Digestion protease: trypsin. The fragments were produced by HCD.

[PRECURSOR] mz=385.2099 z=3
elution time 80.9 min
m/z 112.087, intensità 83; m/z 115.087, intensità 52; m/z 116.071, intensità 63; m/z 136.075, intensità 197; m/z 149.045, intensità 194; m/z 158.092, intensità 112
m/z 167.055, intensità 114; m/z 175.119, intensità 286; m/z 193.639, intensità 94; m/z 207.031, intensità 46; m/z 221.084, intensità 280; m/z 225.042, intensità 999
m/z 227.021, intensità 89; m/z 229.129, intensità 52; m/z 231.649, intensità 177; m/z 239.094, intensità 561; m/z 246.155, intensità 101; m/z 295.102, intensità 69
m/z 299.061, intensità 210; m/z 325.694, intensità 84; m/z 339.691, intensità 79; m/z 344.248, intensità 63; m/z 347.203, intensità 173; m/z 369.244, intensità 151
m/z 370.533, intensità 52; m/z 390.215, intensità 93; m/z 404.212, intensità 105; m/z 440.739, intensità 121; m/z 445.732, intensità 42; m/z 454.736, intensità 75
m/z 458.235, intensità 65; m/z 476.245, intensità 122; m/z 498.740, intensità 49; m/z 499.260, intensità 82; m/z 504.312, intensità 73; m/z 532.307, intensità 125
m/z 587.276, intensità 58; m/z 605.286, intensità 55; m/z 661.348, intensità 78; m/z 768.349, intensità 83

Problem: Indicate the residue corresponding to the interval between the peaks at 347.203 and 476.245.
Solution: The two peaks differ by 129.042; this matches glutamate (E), residue mass 129.043.

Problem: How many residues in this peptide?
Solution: The peptide has 7 residues.

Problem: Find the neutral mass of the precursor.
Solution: Computed: 1152.608 Da. Method: (m/z − 1.00728) × 3.

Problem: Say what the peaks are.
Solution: 112.087: immonium R-NH3; 136.075: immonium Y; 158.092: y1-NH3; 175.119: y1; 193.639: b1(2+); 229.129: y2-NH3; 246.155: y2; 339.691: b3(2+); 347.203: y3; 404.212: b4(2+); 445.732: b5-H2O(2+); 454.736: b5(2+); 458.235: y4-H2O; 476.245: y4; 532.307: b2-NH3; 587.276: y5-H2O; 605.286: y5; 661.348: b3-NH3; 768.349: y6

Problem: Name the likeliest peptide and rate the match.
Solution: [+229.1629]-RYEETAR [probable, 85%] or [+229.1629]-REYETAR [unlikely, 10%]

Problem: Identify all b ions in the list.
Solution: b1, b3, b4 and b5.

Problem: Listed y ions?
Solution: y1, y2, y3, y4, y5 and y6.